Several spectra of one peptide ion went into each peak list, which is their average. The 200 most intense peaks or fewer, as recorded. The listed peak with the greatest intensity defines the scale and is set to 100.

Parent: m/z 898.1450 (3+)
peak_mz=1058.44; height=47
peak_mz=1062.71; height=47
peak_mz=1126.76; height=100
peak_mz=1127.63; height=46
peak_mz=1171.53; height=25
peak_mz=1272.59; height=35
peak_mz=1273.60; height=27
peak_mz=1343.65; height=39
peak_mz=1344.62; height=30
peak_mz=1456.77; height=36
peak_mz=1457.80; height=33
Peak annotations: 1058.44 y9, 1062.71 y20^2, 1126.76 y22^2, 1171.53 y10, 1272.59 y11, 1273.60 y11 iso1, 1343.65 y12, 1344.62 y12 iso1, 1456.77 y13, 1457.80 y13 iso1
Suggested sequence: IVN[Deamidated]IGAANAPSQVLATLSGHYGPVWR
Reliability: 50%
Other contenders: IVNIGAAN[Deamidated]APSQVLATLSGHYGPVWR (prob. 25%); IVNIGAANAPSQ[Deamidated]VLATLSGHYGPVWR (prob. 10%)

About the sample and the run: This one is from Zea mays. Fragmentation by HCD. The fragment scans are low resolution (about ±0.5 m/z).